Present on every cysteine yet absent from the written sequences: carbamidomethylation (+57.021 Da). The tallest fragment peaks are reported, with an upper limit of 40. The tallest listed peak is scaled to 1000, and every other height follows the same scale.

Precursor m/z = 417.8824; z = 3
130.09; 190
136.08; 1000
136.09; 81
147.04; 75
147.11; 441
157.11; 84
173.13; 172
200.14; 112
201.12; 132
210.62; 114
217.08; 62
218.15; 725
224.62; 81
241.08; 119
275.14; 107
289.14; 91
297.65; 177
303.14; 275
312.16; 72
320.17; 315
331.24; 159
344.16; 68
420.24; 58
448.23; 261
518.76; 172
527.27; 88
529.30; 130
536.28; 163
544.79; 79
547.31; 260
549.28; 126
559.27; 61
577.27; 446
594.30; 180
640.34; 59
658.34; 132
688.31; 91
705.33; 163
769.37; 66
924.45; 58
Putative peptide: YRQEQESIAK
Confidence: high
Formula: C53H86N16O19; Source protein: Cytosolic-abundant heat soluble protein 94205 (CAHS 94205, P0CU45); Position in protein: 104-113; Measured neutral mass: 1250.625 Da
Ions assigned: y1-NH3 at 130.09; Y immonium at 136.08; y1 at 147.11; y2-H2O at 200.14; y2-NH3 at 201.12; internal ES at 217.08; y2 at 218.15; b3^2 at 224.62; b4^2 at 289.14; b2-NH3 at 303.14; b2 at 320.17; y3 at 331.24; b5-H2O^2 at 344.16; a3 at 420.24; b3 at 448.23; y5-H2O at 529.30; y9-NH3^2 at 536.28; y9^2 at 544.79; y5 at 547.31; a4 at 549.28; b4-H2O at 559.27; b4 at 577.27; y6-NH3 at 658.34; b5-NH3 at 688.31; b5 at 705.33

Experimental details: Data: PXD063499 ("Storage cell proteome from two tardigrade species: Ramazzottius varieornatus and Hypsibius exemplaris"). The study covers Ramazzottius varieornatus and Hypsibius exemplaris. Conditions of this sample: material: storage cells; treatment: starved 48 h. Proteolysis was carried out with trypsin. Recorded with HCD fragmentation (instrument: Orbitrap Exploris 480).